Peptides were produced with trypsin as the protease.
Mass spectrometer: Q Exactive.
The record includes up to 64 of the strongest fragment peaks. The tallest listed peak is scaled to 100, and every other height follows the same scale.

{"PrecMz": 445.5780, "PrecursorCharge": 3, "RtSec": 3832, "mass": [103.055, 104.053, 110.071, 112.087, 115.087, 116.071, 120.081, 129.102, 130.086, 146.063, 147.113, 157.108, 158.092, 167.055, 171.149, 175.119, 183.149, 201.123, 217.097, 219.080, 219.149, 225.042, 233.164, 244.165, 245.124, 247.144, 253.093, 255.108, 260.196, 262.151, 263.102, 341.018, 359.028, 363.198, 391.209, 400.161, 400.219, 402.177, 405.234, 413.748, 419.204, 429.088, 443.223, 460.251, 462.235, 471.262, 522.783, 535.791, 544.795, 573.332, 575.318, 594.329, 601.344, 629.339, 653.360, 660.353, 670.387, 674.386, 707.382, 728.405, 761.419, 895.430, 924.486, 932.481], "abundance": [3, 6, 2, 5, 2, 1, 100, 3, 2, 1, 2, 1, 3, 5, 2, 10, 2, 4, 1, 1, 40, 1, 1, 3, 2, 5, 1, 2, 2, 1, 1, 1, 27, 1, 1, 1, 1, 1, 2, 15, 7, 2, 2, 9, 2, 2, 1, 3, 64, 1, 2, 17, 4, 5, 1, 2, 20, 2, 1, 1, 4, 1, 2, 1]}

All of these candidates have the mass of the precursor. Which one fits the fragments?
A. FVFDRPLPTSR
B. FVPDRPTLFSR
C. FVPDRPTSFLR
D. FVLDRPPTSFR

A

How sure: 99%
Peak identities: 175.12 y1, 262.15 y2, 363.20 y3, 460.25 y4, 573.33 y5, 670.39 y6, 413.75 y7^2+, 471.26 y8^2+, 544.80 y9^2+, 594.33 y10^2+, 247.14 b2, 157.11 y1-H2O, 158.09 y1-NH3, 245.12 y2-NH3, 443.22 y4-NH3, 653.36 y6-NH3, 405.23 y7-NH3^2+, 924.49 y8-NH3, 535.79 y9-H2O^2+, 219.15 a2, 263.10 internal-FD, 419.20 internal-FDR, 112.09 Imm-R-NH3, 120.08 Imm-F